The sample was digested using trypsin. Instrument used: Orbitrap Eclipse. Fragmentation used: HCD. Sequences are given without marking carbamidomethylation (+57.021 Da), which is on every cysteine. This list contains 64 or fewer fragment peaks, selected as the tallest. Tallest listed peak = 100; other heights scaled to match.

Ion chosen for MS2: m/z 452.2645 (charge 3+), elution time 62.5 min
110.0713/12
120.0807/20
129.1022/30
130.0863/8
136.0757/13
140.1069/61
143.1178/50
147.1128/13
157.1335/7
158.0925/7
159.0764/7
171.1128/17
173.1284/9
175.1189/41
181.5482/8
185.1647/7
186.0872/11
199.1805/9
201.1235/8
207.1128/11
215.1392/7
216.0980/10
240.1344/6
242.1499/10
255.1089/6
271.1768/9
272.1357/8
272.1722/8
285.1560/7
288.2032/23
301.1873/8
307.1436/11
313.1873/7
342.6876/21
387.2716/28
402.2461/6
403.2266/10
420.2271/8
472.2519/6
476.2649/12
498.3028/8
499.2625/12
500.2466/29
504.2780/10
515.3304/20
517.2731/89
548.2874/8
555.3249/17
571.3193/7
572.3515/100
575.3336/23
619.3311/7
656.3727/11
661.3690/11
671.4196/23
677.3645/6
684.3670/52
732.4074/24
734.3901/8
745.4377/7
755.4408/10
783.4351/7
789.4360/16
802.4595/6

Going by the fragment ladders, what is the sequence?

Precursor m/z 452.2645, charge 3+, neutral mass 1353.772 Da.

We read the y series from the C-terminus, starting from water plus a proton (19.018):
y1 175.1189: +156.1011 = R
y2 288.2032: +113.0843 = L/I
y3 387.2716: +99.0684 = V
y4 515.3304: +128.0588 = Q
y5 572.3515: +57.0211 = G
y6 671.4196: +99.0681 = V
How far from the last y ion to MH+? 683.36 = an unresolved gap

b series, reading in from the N-terminus, initial value a proton (1.007):
b2 272.1357: +271.1284 = a gap consistent with D + R
b4 500.2466: +228.1109 = a gap consistent with D + L/I, or E + V, or M + P
b? 684.3670: +184.1204 = a gap consistent with A + L/I
b? 783.4351: +99.0681 = V

Sequence with mass gaps: {271.1284}{228.1109}{184.1204}VGQVLR. Read L as L or I.

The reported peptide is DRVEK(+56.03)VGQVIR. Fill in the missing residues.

271.1284 = DR (calculated 271.128)
228.1109 = VE (calculated 228.111)
184.1204 = K(+56.03) (calculated 184.121)
Whole peptide: calculated 1353.773 Da, measured 1353.772.

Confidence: 0.90
Fragment annotation:
ion	m/z
y1	175.12
y2	288.20
y3	387.27
y4	515.33
y5	572.35
y6	671.42
b2	272.14
b4	500.25
b5	684.37
b5++	342.69
b6	783.44
y1-NH3	158.09
y2-NH3	271.18
y4-NH3	498.30
y5-NH3	555.32
b2-NH3	255.11
a4	472.25
a5	656.37
a6	755.44
int VGQ	285.16